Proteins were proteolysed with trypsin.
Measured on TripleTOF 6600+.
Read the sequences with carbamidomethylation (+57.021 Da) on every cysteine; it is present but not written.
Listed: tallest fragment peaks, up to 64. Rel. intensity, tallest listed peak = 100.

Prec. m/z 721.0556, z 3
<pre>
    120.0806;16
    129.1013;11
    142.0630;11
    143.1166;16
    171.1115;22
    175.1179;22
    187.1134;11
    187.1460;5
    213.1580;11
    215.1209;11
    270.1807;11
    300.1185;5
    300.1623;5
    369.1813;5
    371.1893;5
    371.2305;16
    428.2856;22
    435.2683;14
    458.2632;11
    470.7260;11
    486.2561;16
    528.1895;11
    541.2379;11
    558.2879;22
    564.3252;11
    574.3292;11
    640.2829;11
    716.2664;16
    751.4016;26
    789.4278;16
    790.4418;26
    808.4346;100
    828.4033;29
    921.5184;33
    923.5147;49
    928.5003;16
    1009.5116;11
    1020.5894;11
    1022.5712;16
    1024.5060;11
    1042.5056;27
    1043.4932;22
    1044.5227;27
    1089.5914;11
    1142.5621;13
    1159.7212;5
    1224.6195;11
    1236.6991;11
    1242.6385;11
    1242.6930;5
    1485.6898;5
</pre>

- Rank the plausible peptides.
  VAVETGVDGVDVVIGTSQFLR
Posterior probability: 0.99

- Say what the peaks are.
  {"120.08": "imm. F", "143.12": "a2", "171.11": "b2", "175.12": "y1", "270.18": "b3", "371.19": "internal VDGV", "371.23": "internal VIGT", "435.27": "y3", "751.40": "y6", "808.43": "y7", "828.40": "b9", "921.52": "y8", "1020.59": "y9", "1024.51": "b11-H2O", "1042.51": "b11"}

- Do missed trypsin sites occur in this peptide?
  None present.

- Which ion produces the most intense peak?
  At m/z 808.4346 the ion is y7, which denotes the last 7 residues (GTSQFLR), charge 1+.

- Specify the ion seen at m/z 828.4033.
  The ion observed at m/z 828.4033 is b9. It represents the first 9 residues (VAVETGVDG), charge 1+.